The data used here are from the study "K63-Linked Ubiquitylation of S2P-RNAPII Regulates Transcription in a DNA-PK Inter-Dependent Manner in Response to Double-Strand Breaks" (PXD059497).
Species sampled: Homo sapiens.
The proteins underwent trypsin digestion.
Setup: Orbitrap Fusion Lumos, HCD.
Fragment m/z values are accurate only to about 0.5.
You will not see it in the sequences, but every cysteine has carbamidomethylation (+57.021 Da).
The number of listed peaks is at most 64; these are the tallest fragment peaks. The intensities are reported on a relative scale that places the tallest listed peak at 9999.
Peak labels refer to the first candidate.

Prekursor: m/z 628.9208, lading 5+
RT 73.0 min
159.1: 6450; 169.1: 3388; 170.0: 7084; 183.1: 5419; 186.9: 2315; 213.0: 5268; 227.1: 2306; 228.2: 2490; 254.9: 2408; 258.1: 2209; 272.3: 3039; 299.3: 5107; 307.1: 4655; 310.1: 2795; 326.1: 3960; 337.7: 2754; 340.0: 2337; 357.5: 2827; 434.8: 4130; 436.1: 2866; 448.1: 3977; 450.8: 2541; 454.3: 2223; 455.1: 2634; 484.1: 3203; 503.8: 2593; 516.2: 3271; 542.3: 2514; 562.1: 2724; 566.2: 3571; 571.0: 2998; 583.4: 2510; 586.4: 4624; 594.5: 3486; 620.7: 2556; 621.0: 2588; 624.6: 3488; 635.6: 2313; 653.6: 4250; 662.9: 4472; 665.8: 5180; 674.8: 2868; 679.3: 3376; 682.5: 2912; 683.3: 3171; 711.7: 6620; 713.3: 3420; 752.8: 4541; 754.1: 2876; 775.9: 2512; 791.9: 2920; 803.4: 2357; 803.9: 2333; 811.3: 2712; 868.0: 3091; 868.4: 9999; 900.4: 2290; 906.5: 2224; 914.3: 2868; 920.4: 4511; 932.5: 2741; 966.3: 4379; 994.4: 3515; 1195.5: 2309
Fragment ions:
159.1 → immonium W
307.1 → y2
752.8 → y20^3
775.9 → y13^2
811.3 → y14^2
868.0 → y15^2
920.4 → y7
966.3 → y17^2
1195.5 → y9
First choice: WLDLKDNPLDPVLAKVAGDCLDEKQCK (0.90)
PTMs: only the fixed ones; Molecular formula: C137H222N36O44S2; Precursor mass error: -0.2 ppm; Cleavages seen: 8 of 26; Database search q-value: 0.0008; From protein: Leucine-rich repeat-containing protein 59 (LRRC59, Q96AG4); Species: Homo sapiens; Measured neutral mass: 3139.568 Da; Order taken from the database: W1-N7, P8-D10, P11-V12, K15-G18, D19-C20, L21-Q25, C26-K27